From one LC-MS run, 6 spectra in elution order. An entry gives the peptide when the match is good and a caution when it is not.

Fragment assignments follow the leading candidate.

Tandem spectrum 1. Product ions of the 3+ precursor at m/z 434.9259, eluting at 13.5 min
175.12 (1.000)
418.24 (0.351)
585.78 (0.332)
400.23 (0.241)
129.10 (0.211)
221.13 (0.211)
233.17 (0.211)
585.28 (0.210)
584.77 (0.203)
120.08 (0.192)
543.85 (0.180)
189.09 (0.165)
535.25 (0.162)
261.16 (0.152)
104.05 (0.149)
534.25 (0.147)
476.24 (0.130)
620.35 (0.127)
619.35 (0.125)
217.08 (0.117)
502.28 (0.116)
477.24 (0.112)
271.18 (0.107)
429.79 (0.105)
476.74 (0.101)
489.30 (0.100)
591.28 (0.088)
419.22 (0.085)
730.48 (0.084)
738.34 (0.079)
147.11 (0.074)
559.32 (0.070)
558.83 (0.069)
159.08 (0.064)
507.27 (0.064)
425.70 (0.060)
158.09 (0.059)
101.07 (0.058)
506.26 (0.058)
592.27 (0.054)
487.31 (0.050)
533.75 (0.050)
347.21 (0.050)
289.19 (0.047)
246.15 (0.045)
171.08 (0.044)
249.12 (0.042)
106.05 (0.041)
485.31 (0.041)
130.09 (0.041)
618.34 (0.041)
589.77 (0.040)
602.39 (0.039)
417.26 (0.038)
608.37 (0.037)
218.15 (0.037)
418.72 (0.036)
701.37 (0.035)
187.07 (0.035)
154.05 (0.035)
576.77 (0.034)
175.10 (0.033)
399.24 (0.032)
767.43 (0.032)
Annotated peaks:
- y1, 147.11
- y2, 218.15
- y3, 289.19
- y5, 489.30
- y6, 602.39
- y7, 730.48
- y8²⁺, 429.79
- y9²⁺, 487.31
- y10²⁺, 543.85
- y11²⁺, 608.37
- b2, 217.08
- b6, 701.37
- y1-H2O, 129.10
- y1-NH3, 130.09
- y3-H2O, 271.18
- a2, 189.09
Best candidate: SELDKKISIAAK
Assignment confidence: 0.99
Protein's organism: Akkermansia muciniphila

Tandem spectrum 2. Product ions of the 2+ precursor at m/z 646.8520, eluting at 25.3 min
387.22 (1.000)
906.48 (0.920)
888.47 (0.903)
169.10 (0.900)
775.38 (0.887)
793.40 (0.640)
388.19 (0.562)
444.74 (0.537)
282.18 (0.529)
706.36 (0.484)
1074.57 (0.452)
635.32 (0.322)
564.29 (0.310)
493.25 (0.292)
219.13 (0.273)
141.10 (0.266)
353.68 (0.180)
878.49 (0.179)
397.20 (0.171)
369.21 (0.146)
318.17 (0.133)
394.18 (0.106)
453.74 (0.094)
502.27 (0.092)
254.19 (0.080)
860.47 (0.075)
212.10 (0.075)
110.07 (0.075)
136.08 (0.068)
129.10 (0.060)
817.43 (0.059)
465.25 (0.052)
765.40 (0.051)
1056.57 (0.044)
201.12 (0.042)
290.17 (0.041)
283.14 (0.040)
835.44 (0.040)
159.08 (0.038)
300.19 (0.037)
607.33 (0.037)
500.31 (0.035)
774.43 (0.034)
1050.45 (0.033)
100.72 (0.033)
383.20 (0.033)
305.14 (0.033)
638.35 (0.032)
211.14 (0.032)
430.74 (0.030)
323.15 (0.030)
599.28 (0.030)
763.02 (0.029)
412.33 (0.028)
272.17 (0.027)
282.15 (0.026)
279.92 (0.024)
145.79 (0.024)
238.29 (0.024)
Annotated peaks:
- y2, 219.13
- y3, 290.17
- y4, 387.22
- y5, 500.31
- b3, 323.15
- b4, 394.18
- b5, 493.25
- b6, 564.29
- b7, 635.32
- b7²⁺, 318.17
- b8, 706.36
- b8²⁺, 353.68
- b9, 793.40
- b9²⁺, 397.20
- b10, 906.48
- b10²⁺, 453.74
- b11²⁺, 502.27
- b12, 1074.57
- y2-H2O, 201.12
- y4-H2O, 369.21
- b3-H2O, 305.14
- b9-H2O, 775.38
- b9-H2O²⁺, 388.19
- b10-H2O, 888.47
- b10-H2O²⁺, 444.74
- a5, 465.25
- a7, 607.33
- a9, 765.40
- a10, 878.49
- int. PA-CO, 141.10
- int. AS, 159.08
- int. PA, 169.10
- int. LP, 211.14
- int. LPA, 282.18
- H immonium, 110.07
Best candidate: HGQAVAAASLPALS
Assignment confidence: 0.99
Protein's organism: Akkermansia muciniphila

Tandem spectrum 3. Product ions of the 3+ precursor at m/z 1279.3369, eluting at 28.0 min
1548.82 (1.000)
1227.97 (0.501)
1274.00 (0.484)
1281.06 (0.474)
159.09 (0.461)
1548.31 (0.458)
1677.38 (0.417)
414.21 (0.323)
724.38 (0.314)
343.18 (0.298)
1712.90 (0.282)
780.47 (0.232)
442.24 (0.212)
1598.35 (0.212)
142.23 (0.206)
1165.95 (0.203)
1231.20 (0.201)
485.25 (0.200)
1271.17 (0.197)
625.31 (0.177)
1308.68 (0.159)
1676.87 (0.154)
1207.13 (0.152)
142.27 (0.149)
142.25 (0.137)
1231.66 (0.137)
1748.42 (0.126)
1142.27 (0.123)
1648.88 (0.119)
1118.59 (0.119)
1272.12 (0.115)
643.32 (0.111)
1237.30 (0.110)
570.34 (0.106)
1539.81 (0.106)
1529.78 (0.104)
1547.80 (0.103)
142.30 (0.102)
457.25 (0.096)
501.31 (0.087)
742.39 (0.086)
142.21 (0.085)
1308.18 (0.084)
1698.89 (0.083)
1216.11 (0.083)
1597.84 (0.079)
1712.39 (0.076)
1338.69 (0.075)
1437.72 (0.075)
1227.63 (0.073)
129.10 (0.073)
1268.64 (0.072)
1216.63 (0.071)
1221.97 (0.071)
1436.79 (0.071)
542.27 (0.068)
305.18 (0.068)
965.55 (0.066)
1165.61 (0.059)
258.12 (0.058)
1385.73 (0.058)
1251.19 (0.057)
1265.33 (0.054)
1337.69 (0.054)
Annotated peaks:
- y3, 305.18
- y4, 442.24
- y5, 570.34
- y7, 780.47
- y9, 965.55
- y12, 1337.69
- y27²⁺, 1547.80
- b3, 343.18
- b4, 414.21
- b5, 485.25
- b6, 542.27
- b7, 643.32
- b8, 742.39
- b7-H2O, 625.31
- b8-H2O, 724.38
- a2, 129.10
- a5, 457.25
- W immonium, 159.09
- y12 iso1, 1338.69
Best candidate: GVWAAGTVPVEIRKNNTMTVQFVDEQGQPIKHSAK
Assignment confidence: 0.90
Protein's organism: Akkermansia muciniphila

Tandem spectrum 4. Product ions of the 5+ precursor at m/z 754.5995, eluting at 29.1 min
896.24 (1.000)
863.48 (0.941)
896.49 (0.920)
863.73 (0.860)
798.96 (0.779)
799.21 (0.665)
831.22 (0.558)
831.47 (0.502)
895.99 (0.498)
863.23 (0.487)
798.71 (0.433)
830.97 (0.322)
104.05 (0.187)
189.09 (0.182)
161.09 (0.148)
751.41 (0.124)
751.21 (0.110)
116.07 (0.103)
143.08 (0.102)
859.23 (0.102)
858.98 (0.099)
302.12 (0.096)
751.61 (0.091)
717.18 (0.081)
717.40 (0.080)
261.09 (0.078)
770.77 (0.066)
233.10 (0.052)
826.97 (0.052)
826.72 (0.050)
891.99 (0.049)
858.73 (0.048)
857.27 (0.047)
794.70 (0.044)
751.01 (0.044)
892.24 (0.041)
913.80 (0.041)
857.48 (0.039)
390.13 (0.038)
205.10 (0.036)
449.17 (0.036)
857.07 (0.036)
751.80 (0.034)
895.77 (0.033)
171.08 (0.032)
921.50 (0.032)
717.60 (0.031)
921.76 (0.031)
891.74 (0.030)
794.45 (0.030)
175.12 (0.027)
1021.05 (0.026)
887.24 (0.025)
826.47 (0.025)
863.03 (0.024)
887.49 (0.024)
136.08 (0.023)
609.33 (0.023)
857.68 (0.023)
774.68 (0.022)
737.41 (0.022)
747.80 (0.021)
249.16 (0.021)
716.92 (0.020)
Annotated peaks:
- y1, 175.12
- y9²⁺, 609.33
- y18²⁺, 1021.05
- y20³⁺, 770.77
- b2, 189.09
- b4, 449.17
- b2-H2O, 171.08
- b3-H2O, 302.12
- a2, 161.09
- M immonium, 104.05
Best candidate: STMEEPTEGLRVELRPVDSGLAALHQEVQKHRR
Assignment confidence: 0.60

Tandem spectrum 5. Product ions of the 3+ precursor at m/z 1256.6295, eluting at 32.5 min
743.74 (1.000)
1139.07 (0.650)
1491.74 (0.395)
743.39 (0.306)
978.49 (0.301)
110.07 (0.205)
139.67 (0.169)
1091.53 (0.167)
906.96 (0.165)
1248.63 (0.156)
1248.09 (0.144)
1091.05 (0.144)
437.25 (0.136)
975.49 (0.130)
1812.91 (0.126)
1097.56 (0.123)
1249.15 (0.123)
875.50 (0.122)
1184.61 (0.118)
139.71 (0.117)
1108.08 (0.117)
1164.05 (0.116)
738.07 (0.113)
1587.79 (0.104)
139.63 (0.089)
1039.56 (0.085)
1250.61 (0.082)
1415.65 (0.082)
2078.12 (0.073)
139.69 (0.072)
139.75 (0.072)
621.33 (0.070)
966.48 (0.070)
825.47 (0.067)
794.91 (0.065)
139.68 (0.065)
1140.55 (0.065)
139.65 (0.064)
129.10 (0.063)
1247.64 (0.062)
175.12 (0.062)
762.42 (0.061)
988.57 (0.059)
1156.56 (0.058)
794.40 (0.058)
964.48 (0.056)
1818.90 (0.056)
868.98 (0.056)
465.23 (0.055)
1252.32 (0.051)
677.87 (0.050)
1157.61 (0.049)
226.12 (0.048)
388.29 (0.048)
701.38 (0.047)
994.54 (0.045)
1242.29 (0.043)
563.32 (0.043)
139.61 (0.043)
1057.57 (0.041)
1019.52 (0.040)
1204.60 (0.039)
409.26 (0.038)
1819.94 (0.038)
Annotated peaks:
- y1, 175.12
- y14, 1587.79
- y14²⁺, 794.40
- y16, 1812.91
- y16²⁺, 906.96
- y17²⁺, 975.49
- y20²⁺, 1139.07
- b10, 1057.57
- b14, 1491.74
- b15²⁺, 794.91
- b17, 1818.90
- b18²⁺, 978.49
- b20²⁺, 1091.05
- y17-H2O²⁺, 966.48
- b10-H2O, 1039.56
- parent-H2O³⁺, 1250.61
- int. PMVH, 465.23
- H immonium, 110.07
Best candidate: ARILQASTSEVYGDPMVHPQPETYWGNVNPVGVR
Assignment confidence: 0.60

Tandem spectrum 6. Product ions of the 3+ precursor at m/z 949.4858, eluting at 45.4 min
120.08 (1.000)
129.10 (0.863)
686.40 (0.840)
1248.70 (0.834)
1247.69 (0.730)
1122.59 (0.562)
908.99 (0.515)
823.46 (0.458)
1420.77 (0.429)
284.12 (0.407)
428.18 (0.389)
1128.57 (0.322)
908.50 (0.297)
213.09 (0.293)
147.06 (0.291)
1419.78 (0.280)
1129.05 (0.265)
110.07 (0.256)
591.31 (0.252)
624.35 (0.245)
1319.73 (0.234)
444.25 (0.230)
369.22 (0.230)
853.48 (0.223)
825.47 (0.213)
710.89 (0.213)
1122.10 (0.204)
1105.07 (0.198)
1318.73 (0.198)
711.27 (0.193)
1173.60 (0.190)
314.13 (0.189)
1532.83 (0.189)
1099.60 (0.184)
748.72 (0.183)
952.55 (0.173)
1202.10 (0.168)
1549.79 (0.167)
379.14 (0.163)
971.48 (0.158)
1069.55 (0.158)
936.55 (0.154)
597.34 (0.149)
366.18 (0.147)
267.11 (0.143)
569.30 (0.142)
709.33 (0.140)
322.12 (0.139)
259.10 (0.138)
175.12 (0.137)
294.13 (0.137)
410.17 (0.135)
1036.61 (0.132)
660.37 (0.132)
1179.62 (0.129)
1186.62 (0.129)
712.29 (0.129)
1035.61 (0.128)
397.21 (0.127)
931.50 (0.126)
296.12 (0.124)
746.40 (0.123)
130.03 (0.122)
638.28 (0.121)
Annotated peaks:
- y4, 444.25
- y5, 591.31
- y10, 1179.62
- y13, 1420.77
- y13²⁺, 710.89
- y14²⁺, 746.40
- y18²⁺, 931.50
- y20²⁺, 1069.55
- y21²⁺, 1105.07
- y22²⁺, 1173.60
- b3, 259.10
- b6, 638.28
- b7, 709.33
- b22²⁺, 1128.57
- b23²⁺, 1202.10
- y1-H2O, 129.10
- H immonium, 110.07
- F immonium, 120.08
Best candidate: SNGIEHAEFLAADAGAIFARVDFPAEK
Assignment confidence: 0.90
Protein's organism: Akkermansia muciniphila

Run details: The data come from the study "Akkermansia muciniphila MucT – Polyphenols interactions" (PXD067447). The specimen is from Akkermansia muciniphila ATCC BAA-835. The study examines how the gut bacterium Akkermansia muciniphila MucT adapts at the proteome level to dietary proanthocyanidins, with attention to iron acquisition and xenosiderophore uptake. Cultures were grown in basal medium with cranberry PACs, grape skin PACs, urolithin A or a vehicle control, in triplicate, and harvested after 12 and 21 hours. Experimental condition: strain: MucT (ATCC BAA-835); material: cells; medium: basal medium; treatment: vehicle control; time: 21 h. Enzyme used for proteolysis: trypsin. Spectra from Orbitrap Exploris 480, fragmentation method HCD.